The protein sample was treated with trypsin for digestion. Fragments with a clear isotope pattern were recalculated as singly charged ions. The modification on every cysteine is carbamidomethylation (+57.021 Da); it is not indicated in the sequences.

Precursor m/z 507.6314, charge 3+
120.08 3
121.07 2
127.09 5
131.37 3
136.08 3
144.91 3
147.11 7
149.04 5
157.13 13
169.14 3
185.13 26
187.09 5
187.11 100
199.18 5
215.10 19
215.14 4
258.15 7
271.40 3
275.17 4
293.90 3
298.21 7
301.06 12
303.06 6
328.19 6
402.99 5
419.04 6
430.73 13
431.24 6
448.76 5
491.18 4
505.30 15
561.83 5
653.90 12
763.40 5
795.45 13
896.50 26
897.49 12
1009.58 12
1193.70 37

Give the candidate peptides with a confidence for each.
1. DVIALLTAHNVVQK (confident, 99%)

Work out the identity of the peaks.
y1+ (147.11), internal-IA-CO (157.13), internal-IA (185.13), a2+ (187.11), b2+ (215.10), internal-LT (215.14), y2-NH3+ (258.15), y2+ (275.17), internal-IAL (298.21), b3+ (328.19), y8++ (448.76), y9++ (505.30), y10++ (561.83), y12++ (653.90), y7+ (795.45), y8+ (896.50), y9+ (1009.58), y11+ (1193.70)

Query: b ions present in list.
b2 and b3.

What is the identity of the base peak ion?
Identity of m/z 187.11: a2+ - the first 2 residues (DV), charge 1+, minus CO.